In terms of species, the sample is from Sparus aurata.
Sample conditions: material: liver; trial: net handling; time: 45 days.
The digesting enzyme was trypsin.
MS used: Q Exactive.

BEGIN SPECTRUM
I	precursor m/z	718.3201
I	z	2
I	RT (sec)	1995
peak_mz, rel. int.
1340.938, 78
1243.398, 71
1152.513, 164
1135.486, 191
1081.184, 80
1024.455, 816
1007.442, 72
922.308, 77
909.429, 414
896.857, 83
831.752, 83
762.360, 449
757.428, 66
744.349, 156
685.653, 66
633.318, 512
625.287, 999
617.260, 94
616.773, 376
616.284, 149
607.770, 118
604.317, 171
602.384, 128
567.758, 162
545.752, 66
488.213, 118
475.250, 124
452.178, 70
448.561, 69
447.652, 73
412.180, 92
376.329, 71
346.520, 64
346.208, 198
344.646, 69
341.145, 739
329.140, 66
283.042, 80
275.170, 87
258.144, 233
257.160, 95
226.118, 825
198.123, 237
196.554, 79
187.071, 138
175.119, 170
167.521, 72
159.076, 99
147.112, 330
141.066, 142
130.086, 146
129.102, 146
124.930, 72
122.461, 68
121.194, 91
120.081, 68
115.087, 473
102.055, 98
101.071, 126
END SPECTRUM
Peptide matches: {"ADPQDFEGTEAQK": "99%"}
Chemical formula: C60H90N16O25; Theoretical neutral mass: 1434.6263 Da; Explained intensity: 72%; Cleavages seen: 10 of 12; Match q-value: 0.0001; Protein's organism: Sparus aurata; Observed mass: 1434.626 Da
Fragment assignments:
- 101.071: imm(Q)
- 102.055: imm(E)
- 120.081: imm(F)
- 129.102: y1-H2O
- 130.086: y1-NH3
- 147.112: y1
- 159.076: a2
- 187.071: b2
- 198.123: internal PQ-CO
- 226.118: internal PQ
- 257.160: y2-H2O
- 258.144: y2-NH3
- 275.170: y2
- 341.145: internal DPQ
- 346.208: y3
- 412.180: b4
- 475.250: y4
- 488.213: internal PQDF
- 567.758: y10-H2O^2+
- 616.773: y11-NH3^2+
- 625.287: y11^2+
- 633.318: y6
- 744.349: y7-H2O
- 762.360: y7
- 909.429: y8
- 1024.455: y9
- 1135.486: y10-NH3
- 1152.513: y10